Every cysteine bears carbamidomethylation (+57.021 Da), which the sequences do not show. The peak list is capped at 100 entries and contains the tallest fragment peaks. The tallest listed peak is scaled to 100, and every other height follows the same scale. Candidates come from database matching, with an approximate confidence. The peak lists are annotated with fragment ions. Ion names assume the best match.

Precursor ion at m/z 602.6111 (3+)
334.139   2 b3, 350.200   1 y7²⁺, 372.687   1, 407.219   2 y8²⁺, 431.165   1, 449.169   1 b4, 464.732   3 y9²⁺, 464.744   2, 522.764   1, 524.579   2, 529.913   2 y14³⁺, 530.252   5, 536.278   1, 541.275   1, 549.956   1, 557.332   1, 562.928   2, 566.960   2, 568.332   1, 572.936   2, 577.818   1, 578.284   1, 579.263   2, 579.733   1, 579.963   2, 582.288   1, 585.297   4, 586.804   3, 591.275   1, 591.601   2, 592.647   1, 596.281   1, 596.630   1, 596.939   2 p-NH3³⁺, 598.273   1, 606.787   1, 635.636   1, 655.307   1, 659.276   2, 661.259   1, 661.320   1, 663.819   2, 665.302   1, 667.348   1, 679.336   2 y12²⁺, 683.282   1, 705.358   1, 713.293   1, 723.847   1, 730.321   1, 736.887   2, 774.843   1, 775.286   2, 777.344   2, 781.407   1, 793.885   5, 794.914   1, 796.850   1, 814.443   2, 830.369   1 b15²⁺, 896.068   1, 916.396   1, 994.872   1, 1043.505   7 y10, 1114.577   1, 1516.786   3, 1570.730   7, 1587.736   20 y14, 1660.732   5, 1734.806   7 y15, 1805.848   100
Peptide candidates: {"AFDDWKDDNPRGAGNK": "confident, 99%"}
Formula: C77H112N24O27
Mass error: -0.8 ppm
Share of listed intensity explained: 20%
Bonds covered: 9 of 15
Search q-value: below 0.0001

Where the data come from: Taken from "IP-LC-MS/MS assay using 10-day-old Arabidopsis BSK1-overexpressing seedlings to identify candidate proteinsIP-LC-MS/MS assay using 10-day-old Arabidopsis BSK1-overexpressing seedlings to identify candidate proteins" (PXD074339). The sample comes from Arabidopsis thaliana. The sample: material: seedlings; time: 10 days; extract: anti-GFP immunoprecipitation. Proteolysis was carried out with trypsin. The peptide ions were fragmented by CID; the mass spectrometer was timsTOF Pro.